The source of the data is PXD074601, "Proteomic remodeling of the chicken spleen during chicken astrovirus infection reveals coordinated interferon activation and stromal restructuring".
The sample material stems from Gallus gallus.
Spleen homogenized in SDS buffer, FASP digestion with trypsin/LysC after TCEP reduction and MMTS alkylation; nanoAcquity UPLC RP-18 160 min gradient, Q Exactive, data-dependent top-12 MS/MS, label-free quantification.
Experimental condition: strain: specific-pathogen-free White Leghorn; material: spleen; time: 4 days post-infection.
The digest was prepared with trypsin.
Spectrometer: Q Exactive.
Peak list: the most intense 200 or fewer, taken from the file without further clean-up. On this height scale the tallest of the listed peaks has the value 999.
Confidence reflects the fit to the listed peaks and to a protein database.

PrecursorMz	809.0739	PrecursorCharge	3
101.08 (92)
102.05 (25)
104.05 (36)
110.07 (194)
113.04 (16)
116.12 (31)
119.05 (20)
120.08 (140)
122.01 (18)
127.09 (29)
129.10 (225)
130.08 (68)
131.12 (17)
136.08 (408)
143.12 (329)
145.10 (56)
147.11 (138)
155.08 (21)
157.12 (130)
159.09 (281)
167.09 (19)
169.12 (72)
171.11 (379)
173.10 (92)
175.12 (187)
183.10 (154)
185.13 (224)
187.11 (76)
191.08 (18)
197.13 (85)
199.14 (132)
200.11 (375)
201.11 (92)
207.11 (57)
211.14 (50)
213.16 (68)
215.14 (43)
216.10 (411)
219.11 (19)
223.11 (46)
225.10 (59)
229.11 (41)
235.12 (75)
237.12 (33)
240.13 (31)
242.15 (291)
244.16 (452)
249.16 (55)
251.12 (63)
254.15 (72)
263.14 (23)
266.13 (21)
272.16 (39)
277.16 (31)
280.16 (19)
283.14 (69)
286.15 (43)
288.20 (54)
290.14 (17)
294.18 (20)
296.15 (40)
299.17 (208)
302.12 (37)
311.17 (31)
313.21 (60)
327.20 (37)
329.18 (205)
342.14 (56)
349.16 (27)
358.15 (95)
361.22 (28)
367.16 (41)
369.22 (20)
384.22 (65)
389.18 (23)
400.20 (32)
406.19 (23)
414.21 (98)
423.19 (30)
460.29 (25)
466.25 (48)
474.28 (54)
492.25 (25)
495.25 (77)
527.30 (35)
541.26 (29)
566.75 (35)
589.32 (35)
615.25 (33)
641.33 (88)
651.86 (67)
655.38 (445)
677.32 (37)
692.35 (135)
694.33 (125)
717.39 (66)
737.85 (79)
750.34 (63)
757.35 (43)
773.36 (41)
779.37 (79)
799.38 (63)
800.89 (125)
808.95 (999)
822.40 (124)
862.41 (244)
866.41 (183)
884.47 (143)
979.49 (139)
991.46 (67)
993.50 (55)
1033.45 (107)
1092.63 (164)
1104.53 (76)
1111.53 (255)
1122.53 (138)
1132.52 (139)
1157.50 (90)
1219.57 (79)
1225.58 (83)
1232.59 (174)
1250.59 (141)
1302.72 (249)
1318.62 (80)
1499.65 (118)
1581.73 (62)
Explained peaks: y1 = 175.12 | y4 = 466.25 | y6 = 692.35 | y7 = 779.37 | y8 = 866.41 | y9 = 979.49 | y12 = 1302.72 | y12++ = 651.86 | b2 = 216.10 | b3 = 329.18 | b4 = 492.25 | b3-H2O = 311.17 | imm H = 110.07 | imm Y = 136.08 | imm W = 159.09
Best candidate: TNLYWSGTAEPLLLSSPEHPGR
Reliability: 90%
Runners-up: none found
Modified residues: none; Elemental formula: C109H165N29O34; Theoretical neutral mass: 2424.2074 Da; Precursor mass error: -3.1 ppm; Explained intensity: 20%; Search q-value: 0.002; Species: Gallus gallus; Residues the ladder does not order: T1-N2, W5-E10, P11-L13, P17-E18, H19-G21